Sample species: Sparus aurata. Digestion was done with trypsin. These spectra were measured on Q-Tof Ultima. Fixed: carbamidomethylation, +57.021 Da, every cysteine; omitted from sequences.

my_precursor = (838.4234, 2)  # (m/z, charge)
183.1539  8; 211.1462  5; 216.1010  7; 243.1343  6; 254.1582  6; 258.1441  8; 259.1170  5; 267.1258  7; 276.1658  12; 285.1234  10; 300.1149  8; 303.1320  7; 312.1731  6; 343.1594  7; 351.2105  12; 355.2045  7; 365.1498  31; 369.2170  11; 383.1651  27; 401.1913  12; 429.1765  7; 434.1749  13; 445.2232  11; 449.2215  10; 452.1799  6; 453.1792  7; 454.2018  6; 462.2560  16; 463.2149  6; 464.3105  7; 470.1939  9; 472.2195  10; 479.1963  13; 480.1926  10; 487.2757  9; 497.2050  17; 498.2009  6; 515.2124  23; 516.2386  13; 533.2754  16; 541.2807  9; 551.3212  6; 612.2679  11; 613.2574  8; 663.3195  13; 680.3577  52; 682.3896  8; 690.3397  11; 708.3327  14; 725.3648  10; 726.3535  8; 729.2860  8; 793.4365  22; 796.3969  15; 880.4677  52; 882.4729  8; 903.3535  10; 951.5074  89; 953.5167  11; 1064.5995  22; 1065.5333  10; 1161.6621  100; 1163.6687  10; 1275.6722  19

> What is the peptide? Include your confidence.
(pyro)-QTSTNPIASIFAWTR [0.99]

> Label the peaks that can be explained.
211.1462 internal PI, 276.1658 y_2, 300.1149 b_3, 303.1320 internal STN, 369.2170 internal PIAS, 445.2232 y_3-NH3, 497.2050 b_5-H2O, 515.2124 b_5, 533.2754 y_4, 612.2679 b_6, 663.3195 y_5-NH3, 680.3577 y_5, 708.3327 b_7-NH3, 793.4365 y_6, 796.3969 b_8, 880.4677 y_7, 951.5074 y_8, 1064.5995 y_9, 1161.6621 y_10, 1275.6722 y_11